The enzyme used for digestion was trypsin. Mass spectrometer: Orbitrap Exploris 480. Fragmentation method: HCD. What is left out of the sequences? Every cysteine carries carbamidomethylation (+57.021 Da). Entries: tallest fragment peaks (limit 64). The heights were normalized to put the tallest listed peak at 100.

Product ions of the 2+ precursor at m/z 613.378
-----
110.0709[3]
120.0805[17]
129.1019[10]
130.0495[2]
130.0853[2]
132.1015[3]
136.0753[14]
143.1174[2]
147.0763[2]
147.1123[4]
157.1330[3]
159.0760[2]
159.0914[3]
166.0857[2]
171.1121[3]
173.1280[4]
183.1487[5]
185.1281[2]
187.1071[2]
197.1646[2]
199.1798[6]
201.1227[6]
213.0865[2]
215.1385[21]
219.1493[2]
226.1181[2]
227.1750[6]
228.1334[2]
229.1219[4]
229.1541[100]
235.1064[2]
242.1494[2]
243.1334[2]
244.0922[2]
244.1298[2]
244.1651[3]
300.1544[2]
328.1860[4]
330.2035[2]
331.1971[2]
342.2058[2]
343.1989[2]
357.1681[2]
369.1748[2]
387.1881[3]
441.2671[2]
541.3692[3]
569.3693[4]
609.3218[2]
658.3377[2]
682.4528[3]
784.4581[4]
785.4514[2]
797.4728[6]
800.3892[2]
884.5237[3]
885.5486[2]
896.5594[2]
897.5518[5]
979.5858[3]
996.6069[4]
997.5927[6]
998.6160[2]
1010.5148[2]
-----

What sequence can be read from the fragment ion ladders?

The precursor appears at m/z 613.378 with charge 2+; its neutral mass is 1224.741 Da.

From a start of water plus a proton (19.018), the y ions read from the C-terminal end:
y1 132.1015: +113.0837 = L/I
y2 229.1541: +97.0526 = P
y3 330.2035: +101.0494 = T
Between the last y ion and the whole peptide (MH+): 895.55 = an unassigned stretch

The b-ion series, read from the N-terminus, with a start of 1.007 (one proton):
b2 244.1298: +243.1225 = possibly D + K, or R + S
b3 343.1989: +99.0691 = V
b5 569.3693: +226.1704 = a mass that would fit L/I + L/I
b6 682.4528: +113.0835 = L/I
b7 797.4728: +115.0200 = D
b8 896.5594: +99.0866 = V
b9 997.5927: +101.0333 = T
Step from the last b ion to MH+ less water: 210.15 = possibly L/I + P

That gives [243.1225]V[226.1704]LDVTPL; these steps do not settle the rest. L = Leu or Ile.

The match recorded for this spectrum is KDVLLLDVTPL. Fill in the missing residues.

- KD: calculated 243.122, observed 243.1225
- LL: calculated 226.168, observed 226.1704
Its calculated mass is 1224.733 Da, and the precursor gives 1224.741.

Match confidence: very high, 99%
Assigned peaks: 229.1541 y2; 227.1750 int. LL; 201.1227 int. VT; 997.5927 b9; 199.1798 int. LL-CO; 797.4728 b7; 173.1280 int. VT-CO; 569.3693 b5; 328.1860 int. DVL; 541.3692 a5; 682.4528 b6; 132.1015 y1; 979.5858 b9-H2O; 896.5594 b8; 330.2035 y3; 342.2058 int. LLD; 226.1181 b2-H2O; 244.1298 b2; 343.1989 b3